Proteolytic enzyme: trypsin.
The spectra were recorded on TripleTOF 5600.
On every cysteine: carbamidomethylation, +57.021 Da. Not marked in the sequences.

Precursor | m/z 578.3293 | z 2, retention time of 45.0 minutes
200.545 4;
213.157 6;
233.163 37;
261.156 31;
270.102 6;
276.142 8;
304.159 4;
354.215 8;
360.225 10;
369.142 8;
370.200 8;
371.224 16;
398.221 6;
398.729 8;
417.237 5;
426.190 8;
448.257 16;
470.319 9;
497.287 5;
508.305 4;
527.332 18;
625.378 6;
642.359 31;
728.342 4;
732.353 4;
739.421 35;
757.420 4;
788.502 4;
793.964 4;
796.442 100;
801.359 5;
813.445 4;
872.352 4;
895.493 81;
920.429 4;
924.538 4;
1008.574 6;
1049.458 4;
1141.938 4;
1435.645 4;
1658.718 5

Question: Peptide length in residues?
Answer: A total of 11 residues.

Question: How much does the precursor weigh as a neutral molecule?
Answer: 1154.644 Da [(m/z − 1.00728) × 2].

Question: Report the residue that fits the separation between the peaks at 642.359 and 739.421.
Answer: The separation is 97.062, consistent with proline (P) at residue mass 97.053.

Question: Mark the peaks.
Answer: 233.163 is a2 | 261.156 is b2 | 354.215 is y3-NH3 | 360.225 is b3 | 448.257 is y9²⁺ | 527.332 is y5 | 642.359 is y6 | 739.421 is y7 | 796.442 is y8 | 895.493 is y9 | 1008.574 is y10

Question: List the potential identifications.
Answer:
* FLVGPDGVPVR (99%)

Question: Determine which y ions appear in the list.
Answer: y5, y6, y7, y8, y9 and y10.

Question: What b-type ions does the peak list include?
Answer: b2 and b3.

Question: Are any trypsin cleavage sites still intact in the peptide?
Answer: No, none.

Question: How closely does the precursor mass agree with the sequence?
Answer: m/z calculated: 578.3297. Resulting error: -0.6 ppm.